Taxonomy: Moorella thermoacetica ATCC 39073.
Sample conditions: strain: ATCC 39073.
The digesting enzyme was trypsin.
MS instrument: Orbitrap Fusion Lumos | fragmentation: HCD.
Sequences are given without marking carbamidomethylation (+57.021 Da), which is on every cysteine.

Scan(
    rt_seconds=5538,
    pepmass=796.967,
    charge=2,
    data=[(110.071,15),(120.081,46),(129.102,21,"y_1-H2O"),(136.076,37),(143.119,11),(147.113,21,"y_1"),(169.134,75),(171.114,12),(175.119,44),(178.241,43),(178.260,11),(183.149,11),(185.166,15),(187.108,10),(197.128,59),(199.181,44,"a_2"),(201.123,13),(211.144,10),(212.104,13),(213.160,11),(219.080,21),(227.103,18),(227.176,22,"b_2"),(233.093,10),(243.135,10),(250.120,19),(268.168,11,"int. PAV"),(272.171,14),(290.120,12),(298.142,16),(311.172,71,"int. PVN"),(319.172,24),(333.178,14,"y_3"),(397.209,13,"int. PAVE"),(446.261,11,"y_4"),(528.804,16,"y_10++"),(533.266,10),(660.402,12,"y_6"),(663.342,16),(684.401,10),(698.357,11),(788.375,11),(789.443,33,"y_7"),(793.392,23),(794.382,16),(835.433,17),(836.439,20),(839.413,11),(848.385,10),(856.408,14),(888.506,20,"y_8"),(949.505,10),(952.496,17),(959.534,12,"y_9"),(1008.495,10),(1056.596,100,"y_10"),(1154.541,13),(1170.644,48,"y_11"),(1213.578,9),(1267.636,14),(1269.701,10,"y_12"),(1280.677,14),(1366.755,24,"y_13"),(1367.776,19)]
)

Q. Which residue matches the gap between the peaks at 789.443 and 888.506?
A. The difference is 99.063, which corresponds to valine (V), residue mass 99.068.

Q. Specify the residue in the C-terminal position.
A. K, lysine.

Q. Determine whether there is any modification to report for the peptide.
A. Negative.

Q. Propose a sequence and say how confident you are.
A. IIPVNPAVETILGEK
How sure: 0.99
Other candidates: none close

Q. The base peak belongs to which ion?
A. Assignment for m/z 1056.596: y_10, i.e. the last 10 residues (PAVETILGEK), charge 1+.

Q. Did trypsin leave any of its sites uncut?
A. None present.